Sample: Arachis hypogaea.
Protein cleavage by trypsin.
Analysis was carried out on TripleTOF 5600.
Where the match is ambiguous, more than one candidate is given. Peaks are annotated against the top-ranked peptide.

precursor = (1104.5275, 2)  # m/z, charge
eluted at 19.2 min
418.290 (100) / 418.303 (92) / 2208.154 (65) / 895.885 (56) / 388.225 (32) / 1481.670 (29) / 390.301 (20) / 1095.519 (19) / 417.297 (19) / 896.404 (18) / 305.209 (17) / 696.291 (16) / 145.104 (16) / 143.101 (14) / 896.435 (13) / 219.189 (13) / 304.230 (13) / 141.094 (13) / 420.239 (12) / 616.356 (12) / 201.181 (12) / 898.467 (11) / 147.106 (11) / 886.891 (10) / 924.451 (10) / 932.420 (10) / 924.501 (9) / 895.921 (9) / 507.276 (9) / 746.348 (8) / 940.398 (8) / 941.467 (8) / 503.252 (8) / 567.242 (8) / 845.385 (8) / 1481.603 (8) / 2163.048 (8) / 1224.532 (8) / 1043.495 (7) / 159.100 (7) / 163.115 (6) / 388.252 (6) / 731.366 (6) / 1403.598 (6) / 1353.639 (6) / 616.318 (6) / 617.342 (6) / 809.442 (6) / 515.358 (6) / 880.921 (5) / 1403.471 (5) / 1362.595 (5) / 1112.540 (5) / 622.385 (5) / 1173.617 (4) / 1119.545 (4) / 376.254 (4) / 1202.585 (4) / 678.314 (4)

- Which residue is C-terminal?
  Residue: arginine (R).

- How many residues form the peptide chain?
  Length: 17 residues.

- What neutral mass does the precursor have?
  Result 2207.040 Da; calc: (m/z − 1.00728) × 2.

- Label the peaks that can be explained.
  388.23 = y4; 503.25 = y5 +D; 731.37 = y7 +DI; 932.42 = y9 +SN; 1095.52 = y10 +Y; 1224.53 = y11 +E; 1481.67 = y13 +EQ; 895.89 = y16^2+ +PPD; 418.29 = b1 +(+304.21)-L; 515.36 = b2 +P; 886.89 = y16-18^2+; 390.30 = a1; 305.21 = tag ion

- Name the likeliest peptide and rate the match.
  (+304.21)-LPPDEQEYSNDIDVGGR (near certain, 99%)

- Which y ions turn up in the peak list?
  y4, y5, y7, y9, y10, y11, y13 and y16.

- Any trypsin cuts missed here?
  It has none.

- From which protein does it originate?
  EndoU domain-containing protein (Ahy_A01g003060, A0A445ESH5), residues 155 to 171 (shared; other genes: 1).

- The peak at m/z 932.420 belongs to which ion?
  Ion y9 is the peak at m/z 932.420: the last 9 residues (SNDIDVGGR), charge 1+.